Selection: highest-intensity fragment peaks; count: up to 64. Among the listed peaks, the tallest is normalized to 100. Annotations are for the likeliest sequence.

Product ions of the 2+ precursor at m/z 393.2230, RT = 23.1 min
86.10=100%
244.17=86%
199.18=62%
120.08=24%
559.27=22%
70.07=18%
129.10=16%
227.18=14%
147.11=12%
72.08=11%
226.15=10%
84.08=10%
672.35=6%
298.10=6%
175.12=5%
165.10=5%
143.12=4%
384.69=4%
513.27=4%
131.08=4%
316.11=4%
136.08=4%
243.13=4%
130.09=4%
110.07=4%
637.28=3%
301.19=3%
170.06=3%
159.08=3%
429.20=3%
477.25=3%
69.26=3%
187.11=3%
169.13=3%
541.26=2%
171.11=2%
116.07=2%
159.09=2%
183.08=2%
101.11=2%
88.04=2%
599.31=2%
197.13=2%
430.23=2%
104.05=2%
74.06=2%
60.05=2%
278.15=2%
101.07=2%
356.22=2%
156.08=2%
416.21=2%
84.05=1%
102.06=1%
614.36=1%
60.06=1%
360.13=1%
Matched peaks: y1+ +K at 147.11, y2+ +P at 244.17, y4+ +AD at 430.23, y5+ +E at 559.27, y6+ +I at 672.35, b2+ +LI at 227.18, b3+ +E at 356.22, y1-H2O+ at 129.10, y1-NH3+ at 130.09, y2-H2O+ at 226.15, y5-H2O+ at 541.26, a2+ at 199.18, internal IE at 243.13, internal EAD-H2O at 298.10, internal EAD at 316.11, internal IEAD at 429.20, immonium P at 70.07, immonium E-H2O at 84.05, immonium K-NH3 at 84.08, immonium L/I at 86.10, immonium D at 88.04, immonium K at 101.11, immonium E at 102.06
Best candidate: LIEADPK (prob. 0.98)
Precursor mass error: -2.1 ppm; Matched intensity: 76%; Bonds covered: 5 of 6; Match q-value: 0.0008; Stretches of unproven order: A4-D5

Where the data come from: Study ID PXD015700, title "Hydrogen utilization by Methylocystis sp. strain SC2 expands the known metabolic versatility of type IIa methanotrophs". The analysed material came from Methylocystis hydrogenophila. Experimental condition: strain: SC2; material: cells. Protein digestion was performed with trypsin. Acquired on Q Exactive.